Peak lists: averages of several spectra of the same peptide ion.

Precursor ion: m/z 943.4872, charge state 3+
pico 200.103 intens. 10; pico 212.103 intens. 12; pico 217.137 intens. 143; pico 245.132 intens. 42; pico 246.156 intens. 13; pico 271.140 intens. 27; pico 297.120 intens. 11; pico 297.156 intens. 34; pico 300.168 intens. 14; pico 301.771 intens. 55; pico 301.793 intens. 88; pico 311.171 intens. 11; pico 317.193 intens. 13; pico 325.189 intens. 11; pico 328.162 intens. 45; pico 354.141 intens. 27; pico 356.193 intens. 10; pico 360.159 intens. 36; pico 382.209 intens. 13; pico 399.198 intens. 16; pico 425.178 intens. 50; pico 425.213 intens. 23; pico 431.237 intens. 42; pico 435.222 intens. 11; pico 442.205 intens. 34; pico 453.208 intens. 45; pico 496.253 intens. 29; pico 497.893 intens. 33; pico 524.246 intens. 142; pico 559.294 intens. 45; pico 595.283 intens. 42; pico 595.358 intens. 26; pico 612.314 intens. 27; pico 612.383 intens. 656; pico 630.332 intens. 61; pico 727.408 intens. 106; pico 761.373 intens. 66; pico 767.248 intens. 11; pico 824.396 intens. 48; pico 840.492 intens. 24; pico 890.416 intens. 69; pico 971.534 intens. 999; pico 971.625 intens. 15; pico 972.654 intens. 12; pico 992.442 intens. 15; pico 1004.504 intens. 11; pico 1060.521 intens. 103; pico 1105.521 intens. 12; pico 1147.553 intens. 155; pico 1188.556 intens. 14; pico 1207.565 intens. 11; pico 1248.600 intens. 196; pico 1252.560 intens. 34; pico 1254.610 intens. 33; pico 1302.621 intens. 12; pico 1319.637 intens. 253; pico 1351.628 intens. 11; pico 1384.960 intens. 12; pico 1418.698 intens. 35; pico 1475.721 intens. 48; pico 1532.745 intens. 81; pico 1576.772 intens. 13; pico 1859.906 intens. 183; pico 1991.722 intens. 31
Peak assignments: y2 +AR 246.156, y3 +A 317.193, y4 +N 431.237, y5 +Q 559.294, y6 +A 630.332, y7 +M 761.373, y8 +E 890.416, y10 +GL 1060.521, y11 +S 1147.553, y12 +T 1248.600, y13 +A 1319.637, y14 +V 1418.698, y15 +G 1475.721, y16 +G 1532.745, y20 1859.906, b2 +QA 200.103, b4 +GV 356.193, y3-NH3 300.168, y13-NH3 1302.621, internal AANA 328.162
Candidate: QAGVLFAPGKAANAGGVATSGLEMAQNAAR
Conf.: 98%
PTMs: none
Calculated mass: 2827.4399 Da
Matched intensity: 32%
Species: Escherichia coli
Order taken from the database: Q1-A2, G3-V4, L5-K10, A11-A14, G21-L22, A29-R30

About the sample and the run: organism=Escherichia coli. How were the ions fragmented? By HCD.